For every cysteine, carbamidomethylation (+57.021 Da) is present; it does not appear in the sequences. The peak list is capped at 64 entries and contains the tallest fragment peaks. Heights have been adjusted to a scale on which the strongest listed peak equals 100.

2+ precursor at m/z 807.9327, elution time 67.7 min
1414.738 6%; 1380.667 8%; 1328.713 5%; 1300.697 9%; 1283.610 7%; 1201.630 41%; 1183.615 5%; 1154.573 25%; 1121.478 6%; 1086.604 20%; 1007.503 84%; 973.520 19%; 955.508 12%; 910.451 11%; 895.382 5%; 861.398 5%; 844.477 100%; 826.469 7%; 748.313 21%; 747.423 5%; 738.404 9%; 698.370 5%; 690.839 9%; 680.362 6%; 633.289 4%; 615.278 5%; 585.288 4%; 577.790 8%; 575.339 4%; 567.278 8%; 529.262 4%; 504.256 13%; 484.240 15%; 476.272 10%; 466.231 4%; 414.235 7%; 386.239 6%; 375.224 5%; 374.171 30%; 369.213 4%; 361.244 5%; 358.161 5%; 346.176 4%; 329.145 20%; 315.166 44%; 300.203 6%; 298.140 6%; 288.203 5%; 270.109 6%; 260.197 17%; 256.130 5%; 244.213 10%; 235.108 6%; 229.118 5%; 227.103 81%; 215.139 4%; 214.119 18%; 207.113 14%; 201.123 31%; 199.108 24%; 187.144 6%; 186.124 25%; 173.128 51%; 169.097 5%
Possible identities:
1. SINVDLEPGTLDTIK [99%]
Chemical formula: C70H119N17O26
Monoisotopic mass: 1613.8512 Da
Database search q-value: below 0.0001
Observed mass: 1613.851 Da
Explained peaks:
ion	m/z
y(2)	260.197
y(3)	361.244
y(4)	476.272
y(7)	747.423
y(8)	844.477
y(9)	973.520
y(10)	1086.604
y(11)	1201.630
y(12)	1300.697
y(13)	1414.738
b(2)	201.123
b(3)	315.166
b(4)	414.235
b(5)	529.262
y(8)-H2O	826.469
y(9)-H2O	955.508
y(11)-H2O	1183.615
b(3)-NH3	298.140
a(2)	173.128
a(4)	386.239
int NV-CO	186.124
int TL-CO	187.144
int EP-CO	199.108
int NV	214.119
int TL	215.139
int EP	227.103
int DL	229.118
int PGT	256.130
int NVD	329.145
int DLE	358.161
int PGTL	369.213
int PGTLD	484.240
int PGTLDT	585.288
Probable co-eluting peptide: YAPEFPGDYTVDIK (2+, m/z 807.89): b(2) 235.108, y(3) 375.224, y(5) 575.339, y(6) 738.404, y(8) 910.451, y(9) 1007.503, y(10) 1154.573, y(11) 1283.610, y(12) 1380.667

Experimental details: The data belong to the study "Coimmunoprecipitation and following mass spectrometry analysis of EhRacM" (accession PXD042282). Sample origin: Entamoeba histolytica HM-1:IMSS. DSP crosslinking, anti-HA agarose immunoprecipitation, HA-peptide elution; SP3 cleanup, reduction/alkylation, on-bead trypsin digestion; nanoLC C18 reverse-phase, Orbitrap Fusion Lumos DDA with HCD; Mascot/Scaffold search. Sample conditions: strain: HM-1:IMSS; material: trophozoites; genotype: empty vector (pEhEx-HA mock); treatment: DSP crosslinking; medium: BIS medium; extract: anti-HA co-immunoprecipitation eluate. The peptides come from proteins digested with trypsin. Note that the instrument was Orbitrap Fusion Lumos.